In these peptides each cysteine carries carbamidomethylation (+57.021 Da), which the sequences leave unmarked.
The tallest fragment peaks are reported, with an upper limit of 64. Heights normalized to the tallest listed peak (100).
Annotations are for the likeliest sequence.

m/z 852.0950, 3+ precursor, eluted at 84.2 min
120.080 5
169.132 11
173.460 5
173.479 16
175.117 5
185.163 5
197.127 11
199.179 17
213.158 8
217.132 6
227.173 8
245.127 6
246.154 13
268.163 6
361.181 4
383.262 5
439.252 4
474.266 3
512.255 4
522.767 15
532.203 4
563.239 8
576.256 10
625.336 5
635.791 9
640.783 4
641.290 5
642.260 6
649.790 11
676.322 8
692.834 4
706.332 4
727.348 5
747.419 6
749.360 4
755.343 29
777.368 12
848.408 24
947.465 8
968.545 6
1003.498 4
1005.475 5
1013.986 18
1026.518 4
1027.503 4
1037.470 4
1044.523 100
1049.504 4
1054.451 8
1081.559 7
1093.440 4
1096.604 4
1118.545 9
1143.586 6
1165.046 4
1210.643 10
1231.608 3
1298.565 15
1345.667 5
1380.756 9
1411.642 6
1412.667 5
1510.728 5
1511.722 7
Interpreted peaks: [(120.080, "F immonium"), (169.132, "internal-VP-CO"), (175.117, "y(1)"), (185.163, "internal-IV-CO"), (197.127, "internal-VP"), (213.158, "internal-IV"), (217.132, "internal-PF-CO"), (245.127, "internal-PF"), (246.154, "y(2)"), (268.163, "internal-PVA"), (361.181, "y(3)"), (522.767, "y(10) 2+"), (563.239, "y(5)"), (576.256, "b(10) 2+"), (640.783, "b(11)-H2O 2+"), (641.290, "b(11)-H2O 2+ isotope"), (642.260, "b(5)"), (649.790, "b(11) 2+"), (676.322, "y(6)"), (706.332, "b(12) 2+"), (727.348, "a(6)"), (755.343, "b(6)"), (777.368, "y(7)"), (848.408, "y(8)"), (947.465, "y(9)"), (1026.518, "y(10)-H2O"), (1027.503, "y(10)-NH3"), (1044.523, "y(10)"), (1054.451, "b(9)"), (1143.586, "y(11)"), (1298.565, "b(11)"), (1510.728, "b(13)"), (1511.722, "b(13) isotope")]
Best match: FNNEHIPDSPFIVPVATLSDDAR (confidence 99%)
Mods: none; Share of listed intensity explained: 65%; Cleavages seen: 15 of 22; Order not fixed by the main ion series: F1-H5, P7-S9, S19-D20

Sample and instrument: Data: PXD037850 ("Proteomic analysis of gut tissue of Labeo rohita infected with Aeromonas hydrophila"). The sample was sourced from Labeo rohita. Experimental condition: material: intestine tissue; treatment: vehicle (PBS injection); time: 48 hours post infection. The peptides result from digestion with trypsin. Mass spectrometer Orbitrap Fusion, fragmentation HCD.